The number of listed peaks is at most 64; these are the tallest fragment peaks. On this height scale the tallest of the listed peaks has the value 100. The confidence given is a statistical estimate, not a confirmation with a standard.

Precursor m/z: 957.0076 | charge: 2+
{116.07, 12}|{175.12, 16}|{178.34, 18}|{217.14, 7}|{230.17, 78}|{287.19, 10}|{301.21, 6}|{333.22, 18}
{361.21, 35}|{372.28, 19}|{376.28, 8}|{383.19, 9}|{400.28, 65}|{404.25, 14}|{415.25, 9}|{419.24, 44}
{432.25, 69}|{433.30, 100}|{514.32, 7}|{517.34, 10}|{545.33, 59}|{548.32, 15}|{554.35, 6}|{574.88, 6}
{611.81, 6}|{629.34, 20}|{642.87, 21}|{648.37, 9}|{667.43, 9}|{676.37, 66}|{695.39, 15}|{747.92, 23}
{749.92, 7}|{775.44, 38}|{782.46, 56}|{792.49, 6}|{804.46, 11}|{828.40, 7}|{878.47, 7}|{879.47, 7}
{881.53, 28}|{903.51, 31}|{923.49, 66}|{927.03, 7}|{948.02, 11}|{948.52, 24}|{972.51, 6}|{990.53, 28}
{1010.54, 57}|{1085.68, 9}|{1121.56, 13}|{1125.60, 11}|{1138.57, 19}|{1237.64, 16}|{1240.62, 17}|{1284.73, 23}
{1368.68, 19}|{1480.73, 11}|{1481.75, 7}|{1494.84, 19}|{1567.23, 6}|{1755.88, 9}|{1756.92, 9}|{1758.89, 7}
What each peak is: 433.30 [y2]; 230.17 [tag ion]; 432.25 [b2]; 676.37 [b4]; 923.49 [y6]; 545.33 [b3]; 775.44 [b5]; 361.21 [b1]; 903.51 [b6]; 990.53 [b7]; 1368.68 [y10]; 1138.57 [y8]; 333.22 [a1]; 1237.64 [y9]; 548.32 [y3]; 695.39 [y4]; 404.25 [a2]; 1121.56 [y8-NH3]; 1480.73 [b11]; 517.34 [a3]; 376.28 [y1]; 972.51 [b7-H2O]
Candidate sequences:
  [+229.1629]-MAIMVQSPMFDGK[+229.1629]: near certain
Mods: a TMT 6/10/11-plex tag on the N-terminus and a TMT 6/10/11-plex tag on K13
Formula: C79[13C]8H143N17[15N]2O22S3
Theoretical neutral mass: 1912.0026 Da
Intensity explained: 52%
Bond coverage: 11 of 12
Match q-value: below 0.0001
Protein's organism: Homo sapiens
Observed mass: 1912.001 Da
Looks chimeric with: [+229.1629]-GIPGLDVEDDEEGGGGAP (2+, m/z 956.95): 116.07 [y1]; 400.28 [b2]; 554.35 [b4]; 667.43 [b5]; 782.46 [b6]; 881.53 [b7]; 1125.60 [b9]; 1240.62 [b10]

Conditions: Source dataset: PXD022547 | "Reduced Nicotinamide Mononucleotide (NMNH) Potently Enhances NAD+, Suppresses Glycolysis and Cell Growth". The sample under study is from Homo sapiens. Sample conditions: material: cultured cells. The protein sample was treated with trypsin for digestion. Instrument = Orbitrap Fusion Lumos; fragmentation = HCD.